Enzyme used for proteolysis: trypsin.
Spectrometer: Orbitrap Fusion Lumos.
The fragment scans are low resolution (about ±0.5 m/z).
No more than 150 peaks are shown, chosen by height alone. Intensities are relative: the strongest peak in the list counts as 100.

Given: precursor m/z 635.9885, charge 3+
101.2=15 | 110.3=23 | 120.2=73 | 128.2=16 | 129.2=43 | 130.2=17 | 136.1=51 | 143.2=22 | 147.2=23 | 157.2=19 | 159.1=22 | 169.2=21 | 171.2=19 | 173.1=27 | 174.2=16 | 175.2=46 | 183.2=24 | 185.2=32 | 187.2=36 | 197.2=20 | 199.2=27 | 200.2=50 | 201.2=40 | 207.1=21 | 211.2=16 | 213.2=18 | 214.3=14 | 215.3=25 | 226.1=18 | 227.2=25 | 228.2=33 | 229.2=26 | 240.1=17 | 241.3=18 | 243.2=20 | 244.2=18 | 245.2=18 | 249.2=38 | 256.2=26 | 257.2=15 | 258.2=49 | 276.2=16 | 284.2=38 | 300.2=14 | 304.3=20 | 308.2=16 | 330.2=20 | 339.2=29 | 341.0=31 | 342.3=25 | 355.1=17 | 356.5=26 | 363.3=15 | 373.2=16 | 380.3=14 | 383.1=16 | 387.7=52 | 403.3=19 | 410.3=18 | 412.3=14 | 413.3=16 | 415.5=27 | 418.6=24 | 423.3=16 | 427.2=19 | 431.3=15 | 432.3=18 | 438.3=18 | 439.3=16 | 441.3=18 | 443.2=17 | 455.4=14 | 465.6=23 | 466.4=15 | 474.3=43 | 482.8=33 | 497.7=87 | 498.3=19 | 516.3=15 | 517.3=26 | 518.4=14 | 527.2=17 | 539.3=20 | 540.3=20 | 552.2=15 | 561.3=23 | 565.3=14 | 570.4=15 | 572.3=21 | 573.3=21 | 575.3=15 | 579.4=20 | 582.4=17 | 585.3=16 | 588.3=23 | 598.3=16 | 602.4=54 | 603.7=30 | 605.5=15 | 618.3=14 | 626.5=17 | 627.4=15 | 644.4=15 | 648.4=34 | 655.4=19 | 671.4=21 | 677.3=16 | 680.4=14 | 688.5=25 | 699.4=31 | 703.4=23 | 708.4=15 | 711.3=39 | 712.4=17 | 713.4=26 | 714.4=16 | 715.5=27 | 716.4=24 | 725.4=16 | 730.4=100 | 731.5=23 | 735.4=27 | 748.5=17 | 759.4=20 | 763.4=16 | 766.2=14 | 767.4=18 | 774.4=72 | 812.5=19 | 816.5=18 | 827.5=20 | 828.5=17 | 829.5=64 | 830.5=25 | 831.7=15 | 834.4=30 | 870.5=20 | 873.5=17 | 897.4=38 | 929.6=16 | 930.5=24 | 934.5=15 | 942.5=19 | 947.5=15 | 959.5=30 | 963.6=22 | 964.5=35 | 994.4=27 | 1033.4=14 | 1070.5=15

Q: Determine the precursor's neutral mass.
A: Applying (m/z − 1.00728) × 3 yields 1904.944 Da.

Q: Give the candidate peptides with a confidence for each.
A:
* LEGM(+15.99)NFQQLVQQAVER 99%

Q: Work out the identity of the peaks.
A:
m/z 175.2: y(1)
m/z 304.3: y(2)
m/z 403.3: y(3)
m/z 474.3: y(4)
m/z 602.4: y(5)
m/z 730.4: y(6)
m/z 829.5: y(7)
m/z 897.4: y(15)^2+
m/z 243.2: b(2)
m/z 300.2: b(3)
m/z 561.3: b(5)
m/z 708.4: b(6)
m/z 964.5: b(8)
m/z 482.8: b(8)^2+
m/z 539.3: b(9)^2+
m/z 713.4: y(6)-NH3
m/z 812.5: y(7)-NH3
m/z 120.2: imm. F
m/z 714.4: y(6)-NH3 iso1
m/z 731.5: y(6) iso1
m/z 830.5: y(7) iso1

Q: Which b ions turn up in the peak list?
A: b2, b3, b5, b6, b8 and b9.

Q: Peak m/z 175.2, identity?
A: m/z 175.2, ion y(1), the last residue (R), charge 1+.